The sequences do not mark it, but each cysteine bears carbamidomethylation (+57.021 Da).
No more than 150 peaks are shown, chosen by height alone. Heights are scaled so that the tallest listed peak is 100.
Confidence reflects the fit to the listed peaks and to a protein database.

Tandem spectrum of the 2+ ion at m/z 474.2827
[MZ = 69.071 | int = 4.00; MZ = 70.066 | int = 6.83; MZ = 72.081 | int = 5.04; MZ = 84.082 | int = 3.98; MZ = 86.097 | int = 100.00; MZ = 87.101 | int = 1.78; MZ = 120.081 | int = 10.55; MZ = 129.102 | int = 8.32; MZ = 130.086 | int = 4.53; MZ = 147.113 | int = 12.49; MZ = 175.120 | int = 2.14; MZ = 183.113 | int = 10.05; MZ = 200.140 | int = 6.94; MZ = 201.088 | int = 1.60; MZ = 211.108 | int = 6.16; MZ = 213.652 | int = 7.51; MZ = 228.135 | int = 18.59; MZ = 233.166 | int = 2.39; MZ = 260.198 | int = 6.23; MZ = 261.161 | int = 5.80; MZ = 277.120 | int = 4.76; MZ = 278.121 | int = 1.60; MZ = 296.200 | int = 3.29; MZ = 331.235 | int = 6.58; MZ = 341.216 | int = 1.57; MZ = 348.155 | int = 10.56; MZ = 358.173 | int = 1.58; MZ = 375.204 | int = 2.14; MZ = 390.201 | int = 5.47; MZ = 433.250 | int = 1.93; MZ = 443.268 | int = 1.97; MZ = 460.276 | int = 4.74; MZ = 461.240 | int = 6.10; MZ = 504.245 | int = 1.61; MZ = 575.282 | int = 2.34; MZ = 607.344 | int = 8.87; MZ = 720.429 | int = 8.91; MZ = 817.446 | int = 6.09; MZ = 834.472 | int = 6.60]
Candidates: {"INLFEAIK": "99%"}
Modified residues: none
Share of listed intensity explained: 85%
Bond coverage: 7 of 7
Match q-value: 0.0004
Measured neutral mass: 946.551 Da
Residues the ladder does not order: none
Peak annotations:
| m/z | ion |
|---|---|
| 84.08 | K-NH3 immonium |
| 86.10 | L/I immonium |
| 87.10 | L/I immonium iso1 |
| 120.08 | F immonium |
| 129.10 | y1-H2O |
| 130.09 | y1-NH3 |
| 147.11 | y1 |
| 200.14 | a2 |
| 201.09 | internal EA |
| 211.11 | b2-NH3 |
| 228.14 | b2 |
| 233.17 | internal LF-CO |
| 260.20 | y2 |
| 261.16 | internal LF |
| 277.12 | internal FE |
| 278.12 | internal FE iso1 |
| 331.24 | y3 |
| 341.22 | b3 |
| 348.16 | internal FEA |
| 375.20 | internal NLF |
| 390.20 | internal LFE |
| 460.28 | y4 |
| 461.24 | internal LFEA |
| 504.25 | internal NLFE |
| 607.34 | y5 |
| 720.43 | y6 |
| 817.45 | y7-NH3 |
| 834.47 | y7 |

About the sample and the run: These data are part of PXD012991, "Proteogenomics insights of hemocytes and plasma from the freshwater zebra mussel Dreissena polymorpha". Organism: Dreissena polymorpha. Enzyme used for proteolysis: trypsin. MS used: Q Exactive.